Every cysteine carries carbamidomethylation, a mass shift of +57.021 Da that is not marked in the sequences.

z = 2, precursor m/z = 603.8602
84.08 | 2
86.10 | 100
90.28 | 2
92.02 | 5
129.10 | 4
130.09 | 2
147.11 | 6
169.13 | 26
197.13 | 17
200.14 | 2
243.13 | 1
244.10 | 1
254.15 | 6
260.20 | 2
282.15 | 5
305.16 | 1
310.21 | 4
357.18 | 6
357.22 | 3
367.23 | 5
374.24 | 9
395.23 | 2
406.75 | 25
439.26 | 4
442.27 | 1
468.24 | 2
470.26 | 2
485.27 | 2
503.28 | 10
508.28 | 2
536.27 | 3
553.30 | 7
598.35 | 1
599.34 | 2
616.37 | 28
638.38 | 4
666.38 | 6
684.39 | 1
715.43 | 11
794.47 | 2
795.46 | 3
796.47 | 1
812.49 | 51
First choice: (pyro)-QGLLPVLENLK (prob. 0.99)
Modified residues: cyclisation to pyroglutamate on the N-terminus; Formula: C56H95N13O16; Calculated monoisotopic mass: 1205.7020 Da; Precursor mass error: +3.2 ppm; Matched intensity: 94%
Peaks accounted for: 147.11 y1; 260.20 y2; 374.24 y3; 503.28 y4; 616.37 y5; 715.43 y6; 812.49 y7; 406.75 y7++; 282.15 b3; 395.23 b4; 129.10 y1-H2O; 130.09 y1-NH3; 357.22 y3-NH3; 485.27 y4-H2O; 598.35 y5-H2O; 599.34 y5-NH3; 794.47 y7-H2O; 795.46 y7-NH3; 254.15 a3; 367.23 a4; 169.13 int PV-CO; 197.13 int PV; 243.13 int LE; 244.10 int EN; 310.21 int LPV; 357.18 int LEN; 439.26 int PVLE; 470.26 int LENL; 553.30 int PVLEN; 666.38 int PVLENL; 84.08 immonium K-NH3; 86.10 immonium L/I

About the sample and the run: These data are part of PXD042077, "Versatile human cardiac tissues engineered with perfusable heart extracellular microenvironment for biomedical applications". Sample species: Sus scrofa domesticus. Decellularized porcine heart extracellular matrix (HEM) hydrogel, used as a scaffold for engineered human cardiac tissues, was profiled by bottom-up proteomics. The design tests reproducibility across production batches from one donor (A#1–A#3) and across different donor hearts (A, B, C). Sample conditions: material: decellularized heart extracellular matrix hydrogel. Proteolytic enzyme: trypsin. Fragmentation: HCD; instrument: Q Exactive HF.